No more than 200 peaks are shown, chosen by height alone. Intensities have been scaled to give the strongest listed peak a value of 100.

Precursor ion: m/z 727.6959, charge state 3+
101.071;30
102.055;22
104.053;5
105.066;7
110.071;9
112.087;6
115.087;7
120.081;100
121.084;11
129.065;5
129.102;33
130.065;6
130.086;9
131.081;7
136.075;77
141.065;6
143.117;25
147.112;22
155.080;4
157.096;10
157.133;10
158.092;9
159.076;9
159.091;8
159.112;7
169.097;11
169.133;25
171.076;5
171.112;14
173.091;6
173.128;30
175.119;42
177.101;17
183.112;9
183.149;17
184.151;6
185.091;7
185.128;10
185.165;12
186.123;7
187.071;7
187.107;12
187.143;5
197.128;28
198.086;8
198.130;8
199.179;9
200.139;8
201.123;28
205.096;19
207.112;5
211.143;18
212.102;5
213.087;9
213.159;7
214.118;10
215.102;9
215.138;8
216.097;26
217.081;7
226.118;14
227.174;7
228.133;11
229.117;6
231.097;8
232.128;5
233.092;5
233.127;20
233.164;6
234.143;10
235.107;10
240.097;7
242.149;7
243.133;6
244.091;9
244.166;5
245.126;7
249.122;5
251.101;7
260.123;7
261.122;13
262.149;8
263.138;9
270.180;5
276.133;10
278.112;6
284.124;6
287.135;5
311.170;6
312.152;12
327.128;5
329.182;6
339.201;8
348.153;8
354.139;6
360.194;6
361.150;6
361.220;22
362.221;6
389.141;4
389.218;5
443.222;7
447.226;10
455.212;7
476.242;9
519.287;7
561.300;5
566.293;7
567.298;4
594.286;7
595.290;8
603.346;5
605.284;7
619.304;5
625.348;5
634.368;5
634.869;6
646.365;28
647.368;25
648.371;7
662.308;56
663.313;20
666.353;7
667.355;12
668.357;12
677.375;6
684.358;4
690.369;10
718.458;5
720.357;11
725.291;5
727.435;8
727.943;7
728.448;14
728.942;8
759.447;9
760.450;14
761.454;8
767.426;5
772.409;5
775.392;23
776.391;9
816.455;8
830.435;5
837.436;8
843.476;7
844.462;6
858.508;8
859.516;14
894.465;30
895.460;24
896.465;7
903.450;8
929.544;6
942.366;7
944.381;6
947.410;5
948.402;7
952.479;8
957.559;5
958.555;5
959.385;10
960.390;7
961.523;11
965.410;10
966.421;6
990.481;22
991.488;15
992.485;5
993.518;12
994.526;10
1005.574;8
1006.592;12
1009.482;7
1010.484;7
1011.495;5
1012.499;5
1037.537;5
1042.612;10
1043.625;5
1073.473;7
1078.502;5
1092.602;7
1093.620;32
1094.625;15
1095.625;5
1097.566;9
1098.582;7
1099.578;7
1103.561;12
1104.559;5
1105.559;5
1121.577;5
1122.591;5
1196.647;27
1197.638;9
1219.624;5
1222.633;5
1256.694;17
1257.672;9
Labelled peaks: y1 at 175.119, y2 at 262.149, y3 at 361.220, y4 at 476.242, y5 at 605.284, y6 at 662.308, y7 at 775.392, y8 at 903.450, y9 at 990.481, y10 at 1103.561, b2 at 201.123, b8 at 965.410, b9 at 1078.502, y1-NH3 at 158.092, y2-NH3 at 245.126, y8-H2O++ at 443.222, b2-H2O at 183.112, b3-H2O at 312.152, b8-H2O at 947.410, b8-NH3 at 948.402, a2 at 173.128, internal-LSQ-H2O at 311.170, internal-LSQ at 329.182, Imm-Q at 101.071, Imm-E at 102.055, Imm-R-NH3 at 112.087, Imm-Y at 136.075, y3 13C at 362.221, y6 13C at 663.313, y7 13C at 776.391, b8 13C at 966.421, y9 13C at 991.488, y9 13C2 at 992.485, y10 13C at 1104.559, y10 13C2 at 1105.559
Leading candidate: SLEQNYTEILSQLGEDVSR
How sure: 0.50
Close rivals: SLEQNYTEILSQIGEDVSR (0.50)

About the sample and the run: The digest was prepared with trypsin. Acquisition details: instrument Q Exactive HF, fragmentation HCD.